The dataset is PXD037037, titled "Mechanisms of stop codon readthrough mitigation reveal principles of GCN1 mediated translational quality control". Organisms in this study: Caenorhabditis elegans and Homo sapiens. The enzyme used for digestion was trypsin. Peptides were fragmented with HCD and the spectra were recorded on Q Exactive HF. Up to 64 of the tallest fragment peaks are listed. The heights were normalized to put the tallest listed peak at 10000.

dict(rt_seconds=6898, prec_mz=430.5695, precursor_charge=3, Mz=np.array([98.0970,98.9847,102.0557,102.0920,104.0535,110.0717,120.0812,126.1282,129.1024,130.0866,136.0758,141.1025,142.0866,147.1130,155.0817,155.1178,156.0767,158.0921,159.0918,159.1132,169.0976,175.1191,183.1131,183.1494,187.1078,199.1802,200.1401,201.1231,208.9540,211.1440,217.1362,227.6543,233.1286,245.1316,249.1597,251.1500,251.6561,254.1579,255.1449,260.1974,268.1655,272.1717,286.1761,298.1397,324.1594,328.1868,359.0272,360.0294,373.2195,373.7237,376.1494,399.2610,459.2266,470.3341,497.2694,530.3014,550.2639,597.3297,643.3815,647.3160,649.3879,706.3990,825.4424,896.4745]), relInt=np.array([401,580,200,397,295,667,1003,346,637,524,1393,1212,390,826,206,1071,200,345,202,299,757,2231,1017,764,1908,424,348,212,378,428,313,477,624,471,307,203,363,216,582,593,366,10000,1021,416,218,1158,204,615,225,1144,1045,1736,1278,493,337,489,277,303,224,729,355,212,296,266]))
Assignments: 175.1191 -> y1, 272.1717 -> y2, 550.2639 -> y4, 647.3160 -> y5, 324.1594 -> y5++, 286.1761 -> b2, 399.2610 -> b3, 530.3014 -> b4, 643.3815 -> b5, 158.0921 -> y1-NH3, 255.1449 -> y2-NH3, 268.1655 -> b2-H2O, 183.1494 -> int LP-CO, 211.1440 -> int LP, 217.1362 -> int IM-CO, 245.1316 -> int IM, 376.1494 -> int PYD, 104.0535 -> imm(M), 136.0758 -> imm(Y)
Ranking:
#1 VK[+58.0055]IMLPYDPR (favoured)
Measured neutral mass: 1288.687 Da